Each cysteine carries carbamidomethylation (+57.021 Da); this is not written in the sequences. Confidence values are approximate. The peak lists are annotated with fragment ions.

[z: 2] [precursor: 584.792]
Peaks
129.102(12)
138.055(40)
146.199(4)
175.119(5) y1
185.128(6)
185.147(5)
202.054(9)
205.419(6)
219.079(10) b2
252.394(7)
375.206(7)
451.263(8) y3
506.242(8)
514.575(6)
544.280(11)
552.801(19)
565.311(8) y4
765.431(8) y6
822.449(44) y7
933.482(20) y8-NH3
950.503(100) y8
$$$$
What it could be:
1. AM[Oxidation]QGSINYIR | near certain, 99%
PTMs: oxidation on M2
Elemental formula: C49H81N15O16S
Monoisotopic mass: 1167.5706 Da
Matched intensity: 59%
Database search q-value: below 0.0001
Protein match: Retinal dehydrogenase 1-like (LOC113500923, A0A7E5WAI0)
Protein positions: 108-117
Taxon: Trichoplusia ni
Precursor neutral mass: 1167.569 Da
Order not fixed by the main ion series: A1-M2, S5-I6, Y8-I9

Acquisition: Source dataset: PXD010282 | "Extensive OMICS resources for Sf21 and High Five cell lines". The study covers Spodoptera frugiperda and Trichoplusia ni. Recorded for this sample: strain: High Five; material: cells; extract: tryptic peptides, high pH reversed-phase prefractionated; method: MaxQuant Andromeda peak list, HCD FTMS. Proteins were proteolysed with trypsin. Fragment peaks have been charge-reduced to 1+ wherever their charge could be determined.